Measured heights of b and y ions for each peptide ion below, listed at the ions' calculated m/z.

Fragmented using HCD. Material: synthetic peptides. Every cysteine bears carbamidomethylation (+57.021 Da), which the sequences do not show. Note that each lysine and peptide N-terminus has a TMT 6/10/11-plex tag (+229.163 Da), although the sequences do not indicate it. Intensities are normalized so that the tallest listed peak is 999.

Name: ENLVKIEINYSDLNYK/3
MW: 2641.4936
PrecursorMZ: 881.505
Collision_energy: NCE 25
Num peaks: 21
359.21 1 b1
376.28 4 y1
521.84 3 b5(2+)
539.34 3 y2
578.38 4 b6(2+)
642.90 9 b7(2+)
653.38 4 y3
699.44 7 b8(2+)
756.46 7 b9(2+)
766.47 7 y4
838.00 5 b10(2+)
881.49 999 y5
939.02 12 b12(2+)
968.53 5 y6
979.55 1 y12(2+)
995.57 4 b13(2+)
1052.59 3 b14(2+)
1131.59 3 y7
1134.12 3 b15(2+)
1358.72 3 y9
1487.76 1 y10

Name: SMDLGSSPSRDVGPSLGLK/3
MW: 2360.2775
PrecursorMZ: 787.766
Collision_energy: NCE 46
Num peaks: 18
317.20 420 b1
376.28 549 y1
448.24 150 b2
489.36 110 y2
546.38 320 y3
563.27 999 b3
624.32 50 b10(2+)
659.47 130 y4
676.35 140 b4
681.83 80 b11(2+)
733.38 210 b5
746.50 50 y5
820.41 150 b6
843.55 100 y6
900.57 120 y7
907.44 130 b7
999.64 50 y8
1091.52 40 b9

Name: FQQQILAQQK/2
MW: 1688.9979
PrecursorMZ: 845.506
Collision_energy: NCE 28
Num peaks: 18
376.28 679 y1
377.24 529 b1
504.33 420 y2
505.30 500 b2
632.39 599 y3
633.36 390 b3
703.43 889 y4
761.41 689 b4
816.51 999 y5
874.50 809 b5
929.60 450 y6
987.58 799 b6
1057.66 280 y7
1058.62 509 b7
1185.72 280 y8
1186.68 340 b8
1313.77 320 y9
1314.74 360 b9